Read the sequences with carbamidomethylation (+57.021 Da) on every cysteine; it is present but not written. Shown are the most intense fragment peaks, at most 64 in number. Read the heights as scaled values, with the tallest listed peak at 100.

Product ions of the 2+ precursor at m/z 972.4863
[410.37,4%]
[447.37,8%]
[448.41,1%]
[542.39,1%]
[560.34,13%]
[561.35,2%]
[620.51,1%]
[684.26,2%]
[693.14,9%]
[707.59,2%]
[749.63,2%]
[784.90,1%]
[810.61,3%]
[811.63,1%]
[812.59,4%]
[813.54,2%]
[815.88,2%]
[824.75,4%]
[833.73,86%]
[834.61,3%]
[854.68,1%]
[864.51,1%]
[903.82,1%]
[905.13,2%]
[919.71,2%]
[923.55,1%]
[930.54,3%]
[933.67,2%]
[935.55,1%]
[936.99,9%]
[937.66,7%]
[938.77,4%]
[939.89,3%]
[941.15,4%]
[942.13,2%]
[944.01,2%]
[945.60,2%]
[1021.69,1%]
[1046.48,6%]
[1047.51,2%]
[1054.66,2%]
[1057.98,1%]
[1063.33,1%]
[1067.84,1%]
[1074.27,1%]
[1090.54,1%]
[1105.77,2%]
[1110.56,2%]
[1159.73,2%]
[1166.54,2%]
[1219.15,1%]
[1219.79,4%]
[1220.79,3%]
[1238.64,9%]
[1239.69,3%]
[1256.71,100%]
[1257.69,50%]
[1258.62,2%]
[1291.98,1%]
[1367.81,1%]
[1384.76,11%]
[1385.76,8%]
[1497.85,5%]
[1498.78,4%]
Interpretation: YDPALKPLSFSYDAGTAK
Match confidence: 99%
Explained intensity: 74% | Backbone bonds with an ion: 7 of 17 | Protein: Carbonic anhydrase 2 (CA2, P07630) | Position in protein: 40-57 | Species: Gallus gallus | Measured neutral mass: 1942.958 Da
Ions assigned: {"447.37": "y5+ or b4+", "560.34": "b5+", "561.35": "b5+ isotope", "693.14": "y13++", "812.59": "y8+", "813.54": "y8+ isotope", "833.73": "y16++", "1046.48": "y10+", "1047.51": "y10+ isotope", "1159.73": "y11+", "1219.79": "b11+", "1220.79": "b11+ isotope", "1238.64": "y12-H2O+", "1256.71": "y12+", "1257.69": "y12+ isotope", "1384.76": "y13+", "1385.76": "y13+ isotope"}

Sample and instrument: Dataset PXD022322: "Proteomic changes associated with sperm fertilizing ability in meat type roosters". The analysed material came from Gallus gallus. The sample: material: spermatozoa. The proteins underwent trypsin digestion. Instrument for these spectra: LTQ Orbitrap Velos. Fragment masses are of low resolution, good to about 0.5 m/z.